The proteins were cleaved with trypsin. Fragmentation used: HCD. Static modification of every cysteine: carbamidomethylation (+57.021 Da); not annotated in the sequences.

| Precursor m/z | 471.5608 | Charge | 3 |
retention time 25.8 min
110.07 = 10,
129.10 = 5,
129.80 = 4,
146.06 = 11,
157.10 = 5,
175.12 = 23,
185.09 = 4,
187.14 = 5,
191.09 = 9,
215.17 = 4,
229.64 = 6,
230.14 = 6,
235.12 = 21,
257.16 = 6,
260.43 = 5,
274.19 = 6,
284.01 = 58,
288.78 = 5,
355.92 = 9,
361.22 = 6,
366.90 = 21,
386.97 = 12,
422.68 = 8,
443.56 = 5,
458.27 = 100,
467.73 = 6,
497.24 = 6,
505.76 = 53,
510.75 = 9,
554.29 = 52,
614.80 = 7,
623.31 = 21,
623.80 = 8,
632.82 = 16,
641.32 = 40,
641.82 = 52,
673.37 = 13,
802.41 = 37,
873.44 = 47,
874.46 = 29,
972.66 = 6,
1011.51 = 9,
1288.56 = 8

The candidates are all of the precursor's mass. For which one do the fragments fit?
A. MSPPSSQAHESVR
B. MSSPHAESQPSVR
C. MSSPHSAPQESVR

Answer: B
How many b and y ions does each candidate match? 4 for A, 11 for B and 7 for C.

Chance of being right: 0.99
Peak assignments:
m/z 110.07: Imm-H
m/z 157.10: int SP-CO
m/z 175.12: y1
m/z 185.09: int SP
m/z 191.09: a2
m/z 229.64: y4++
m/z 235.12: int PH
m/z 257.16: y2-NH3
m/z 274.19: y2
m/z 361.22: y3
m/z 458.27: y4
m/z 497.24: y9-NH3++
m/z 505.76: y9++
m/z 554.29: y10++
m/z 641.32: y12++
m/z 641.82: y12++ iso1
m/z 673.37: y6
m/z 802.41: y7
m/z 873.44: y8